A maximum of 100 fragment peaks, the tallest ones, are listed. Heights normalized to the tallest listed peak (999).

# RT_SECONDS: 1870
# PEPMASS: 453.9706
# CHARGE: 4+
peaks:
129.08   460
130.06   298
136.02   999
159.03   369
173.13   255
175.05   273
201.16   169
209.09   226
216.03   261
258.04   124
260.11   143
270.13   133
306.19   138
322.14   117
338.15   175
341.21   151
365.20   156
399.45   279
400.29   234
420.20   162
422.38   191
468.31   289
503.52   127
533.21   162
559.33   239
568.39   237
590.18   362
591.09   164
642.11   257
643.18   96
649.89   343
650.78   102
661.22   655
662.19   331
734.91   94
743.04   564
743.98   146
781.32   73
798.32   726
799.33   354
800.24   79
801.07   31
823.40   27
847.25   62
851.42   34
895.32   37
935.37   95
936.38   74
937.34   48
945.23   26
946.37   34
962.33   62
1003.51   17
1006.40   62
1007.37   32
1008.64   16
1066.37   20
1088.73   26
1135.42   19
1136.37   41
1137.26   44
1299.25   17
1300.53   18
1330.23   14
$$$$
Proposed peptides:
- LSQWYEAHHAGLNMR, very high
Mods: none
Molecular formula: C80H117N25O22S
Error: +0.4 ppm
Protein match: Glucose-6-phosphate isomerase (gpi.S, Q6GP33)
Location: 12-26
Order not fixed by the main ion series: L1-S2
Peak annotations: 175.05 [y1 +R], 306.19 [y2 +M], 420.20 [y3 +N], 533.21 [y4 +L], 590.18 [y5 +G], 661.22 [y6 +A], 798.32 [y7 +H], 399.45 [y7^2], 935.37 [y8 +H], 468.31 [y8^2], 1006.40 [y9 +A], 568.39 [y10^2 +E], 649.89 [y11^2 +Y], 743.04 [y12^2 +W], 201.16 [b2 +LS], 781.32 [y7-NH3], 559.33 [y10-H2O^2], 173.13 [a2], 258.04 [b4^2 or y4-H2O^2], 503.52 [y9^2 or b13^3], 136.02 [imm. Y], 159.03 [imm. W], 591.09 [y5+i], 662.19 [y6+i], 799.33 [y7+i], 1007.37 [y9+i]

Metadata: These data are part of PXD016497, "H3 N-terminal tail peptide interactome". Derived from Xenopus laevis. For digestion, trypsin was used. Precursors were fragmented using HCD; instrument: Orbitrap Fusion. The fragment scans are low resolution (about ±0.5 m/z).